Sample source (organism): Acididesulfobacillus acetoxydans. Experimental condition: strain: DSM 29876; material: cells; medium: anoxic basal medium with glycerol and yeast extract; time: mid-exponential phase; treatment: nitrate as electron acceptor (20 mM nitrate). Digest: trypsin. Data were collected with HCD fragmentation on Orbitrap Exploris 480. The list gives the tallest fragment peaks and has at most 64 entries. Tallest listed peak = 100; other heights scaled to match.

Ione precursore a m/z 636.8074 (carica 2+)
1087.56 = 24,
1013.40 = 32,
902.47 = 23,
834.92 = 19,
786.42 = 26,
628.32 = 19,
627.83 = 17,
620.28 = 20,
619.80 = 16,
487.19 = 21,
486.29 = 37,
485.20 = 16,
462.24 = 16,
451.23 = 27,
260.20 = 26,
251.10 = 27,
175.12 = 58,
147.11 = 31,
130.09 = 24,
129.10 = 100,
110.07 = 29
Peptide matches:
* DYAHHYPELK - confident, 99%
Mods: none
Elemental formula: C59H81N15O17
Calculated monoisotopic mass: 1271.5935 Da
Mass error: +5.3 ppm
Share of listed intensity explained: 61%
Bonds covered: 5 of 9
Taxon: Acididesulfobacillus acetoxydans
Measured neutral mass: 1271.600 Da
Order not shown by the fragments: D1-A3, H5-Y6, P7-E8
Marked peaks: H immonium = 110.07; y1-H2O = 129.10; y1-NH3 = 130.09; y1 = 147.11; a2 = 251.10; y2 = 260.20; y7^2+ = 462.24; y4 = 486.29; b4 = 487.19; y6 = 786.42; b8 = 1013.40